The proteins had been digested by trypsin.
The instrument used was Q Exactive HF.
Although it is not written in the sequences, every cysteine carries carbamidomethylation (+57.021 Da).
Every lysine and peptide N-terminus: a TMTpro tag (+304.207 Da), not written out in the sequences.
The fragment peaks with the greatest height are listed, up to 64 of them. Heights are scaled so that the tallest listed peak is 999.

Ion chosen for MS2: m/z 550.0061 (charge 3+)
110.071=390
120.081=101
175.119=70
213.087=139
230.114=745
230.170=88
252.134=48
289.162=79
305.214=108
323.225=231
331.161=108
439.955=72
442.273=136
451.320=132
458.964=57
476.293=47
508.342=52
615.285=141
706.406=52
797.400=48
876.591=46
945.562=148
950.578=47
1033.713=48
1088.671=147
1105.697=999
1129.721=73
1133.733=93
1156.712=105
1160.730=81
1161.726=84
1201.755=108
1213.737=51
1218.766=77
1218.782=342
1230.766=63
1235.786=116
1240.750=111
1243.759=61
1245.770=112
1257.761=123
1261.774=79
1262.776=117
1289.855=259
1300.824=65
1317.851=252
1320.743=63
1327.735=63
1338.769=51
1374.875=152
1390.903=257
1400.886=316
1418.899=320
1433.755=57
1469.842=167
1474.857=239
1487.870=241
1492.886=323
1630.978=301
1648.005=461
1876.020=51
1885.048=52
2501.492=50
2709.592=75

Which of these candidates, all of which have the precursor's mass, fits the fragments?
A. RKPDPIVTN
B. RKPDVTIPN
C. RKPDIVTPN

Answer C: RKPDIVTPN. Matches among the b and y ions: 1 for A, 3 for B and 6 for C.

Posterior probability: 98%
Ions assigned:
1105.697	b4
230.114	y2
1648.005	precursor
1218.782	b5
1418.899	b7
1400.886	b7-H2O
1289.855	a6
1390.903	a7
1317.851	b6
1088.671	b4-NH3
213.087	y2-NH3
305.214	whole tag
331.161	y3
1201.755	b5-NH3
1300.824	b6-NH3
876.591	b2-NH3